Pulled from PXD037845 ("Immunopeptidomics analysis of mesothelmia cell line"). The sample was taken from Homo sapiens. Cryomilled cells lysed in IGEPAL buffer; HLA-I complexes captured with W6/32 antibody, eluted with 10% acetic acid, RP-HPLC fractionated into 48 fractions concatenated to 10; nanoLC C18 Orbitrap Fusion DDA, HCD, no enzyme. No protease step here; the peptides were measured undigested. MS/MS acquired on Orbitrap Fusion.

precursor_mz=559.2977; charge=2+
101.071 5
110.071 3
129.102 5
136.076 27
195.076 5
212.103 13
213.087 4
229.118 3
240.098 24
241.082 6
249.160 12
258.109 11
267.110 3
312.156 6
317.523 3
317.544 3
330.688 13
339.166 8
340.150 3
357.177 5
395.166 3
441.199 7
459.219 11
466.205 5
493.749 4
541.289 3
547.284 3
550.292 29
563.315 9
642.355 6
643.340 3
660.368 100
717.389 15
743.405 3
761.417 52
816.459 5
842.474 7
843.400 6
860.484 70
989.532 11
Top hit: QEVTPSRSTL
Confidence: 0.99
Modifications: none; Monoisotopic mass: 1116.5775 Da; Error: +3.0 ppm; Matched intensity: 73%; Source protein: Centromere protein F (CENPF, P49454); Location: 250-259; Neutral mass: 1116.581 Da; Order not fixed by the main ion series: S6-T9
Peak labels:
563.315 → y5
660.368 → y6 +P
330.688 → y6^2
761.417 → y7 +T
860.484 → y8 +V
989.532 → y9 +E
258.109 → b2 +QE
357.177 → b3 +V
493.749 → b9^2
642.355 → y6-18
643.340 → y6-17
743.405 → y7-18
842.474 → y8-18
240.098 → b2-18
241.082 → b2-17
339.166 → b3-18
340.150 → b3-17
441.199 → b4-17
101.071 → a1
550.292 → prec-18^2
229.118 → internal EV